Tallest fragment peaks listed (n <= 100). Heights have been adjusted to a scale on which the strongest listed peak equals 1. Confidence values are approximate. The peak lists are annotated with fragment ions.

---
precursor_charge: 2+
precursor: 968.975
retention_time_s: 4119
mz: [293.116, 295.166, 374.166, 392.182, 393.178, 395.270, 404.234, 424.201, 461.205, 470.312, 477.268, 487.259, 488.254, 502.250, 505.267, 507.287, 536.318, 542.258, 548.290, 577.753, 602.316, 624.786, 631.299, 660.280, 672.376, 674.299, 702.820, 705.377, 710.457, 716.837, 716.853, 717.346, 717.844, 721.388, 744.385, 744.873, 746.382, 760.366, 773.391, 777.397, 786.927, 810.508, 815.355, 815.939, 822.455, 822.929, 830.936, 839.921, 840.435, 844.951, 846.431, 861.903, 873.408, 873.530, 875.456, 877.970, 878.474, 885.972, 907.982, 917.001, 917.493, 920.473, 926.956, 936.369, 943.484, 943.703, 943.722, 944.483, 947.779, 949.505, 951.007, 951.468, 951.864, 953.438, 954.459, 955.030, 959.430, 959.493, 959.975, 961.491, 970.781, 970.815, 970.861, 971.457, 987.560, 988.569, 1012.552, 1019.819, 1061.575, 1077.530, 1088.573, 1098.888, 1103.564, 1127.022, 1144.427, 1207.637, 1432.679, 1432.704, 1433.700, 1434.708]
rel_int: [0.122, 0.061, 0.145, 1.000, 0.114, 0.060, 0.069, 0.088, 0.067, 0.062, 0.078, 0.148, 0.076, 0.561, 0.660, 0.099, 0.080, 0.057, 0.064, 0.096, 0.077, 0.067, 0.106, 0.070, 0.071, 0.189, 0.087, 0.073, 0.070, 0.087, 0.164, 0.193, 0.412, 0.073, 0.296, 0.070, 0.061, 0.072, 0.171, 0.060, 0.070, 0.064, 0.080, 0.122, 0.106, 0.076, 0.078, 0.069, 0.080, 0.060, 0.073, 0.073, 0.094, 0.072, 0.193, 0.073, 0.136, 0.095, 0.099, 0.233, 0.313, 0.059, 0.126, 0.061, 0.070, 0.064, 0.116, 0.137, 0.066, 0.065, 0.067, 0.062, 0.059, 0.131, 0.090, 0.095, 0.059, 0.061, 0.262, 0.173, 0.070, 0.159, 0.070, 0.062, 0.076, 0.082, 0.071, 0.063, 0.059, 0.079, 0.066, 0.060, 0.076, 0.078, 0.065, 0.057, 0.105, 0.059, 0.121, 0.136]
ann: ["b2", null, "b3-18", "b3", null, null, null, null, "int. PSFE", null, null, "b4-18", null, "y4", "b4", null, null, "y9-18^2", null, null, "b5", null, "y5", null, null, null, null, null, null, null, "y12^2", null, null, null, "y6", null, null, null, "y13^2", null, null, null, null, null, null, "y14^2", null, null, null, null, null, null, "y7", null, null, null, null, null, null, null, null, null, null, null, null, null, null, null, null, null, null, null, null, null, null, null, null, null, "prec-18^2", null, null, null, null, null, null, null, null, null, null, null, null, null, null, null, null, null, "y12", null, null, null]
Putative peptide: EYVLPSFEVQ(deam)LEPEEK
Match confidence: 95%
Alternatives: -
Mods: deamidation on Q10
Intensity explained: 35%
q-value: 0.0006
Protein: Complement C3 (C3, Q2UVX4)
Residues: 225-240
Neutral mass: 1935.935 Da
Order not fixed by the main ion series: E1-Y2, S6-V9, P13-K16

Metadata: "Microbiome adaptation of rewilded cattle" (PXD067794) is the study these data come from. Material from Bos taurus was analysed. Enzyme: trypsin. Tandem mass spectra were obtained on timsTOF Pro.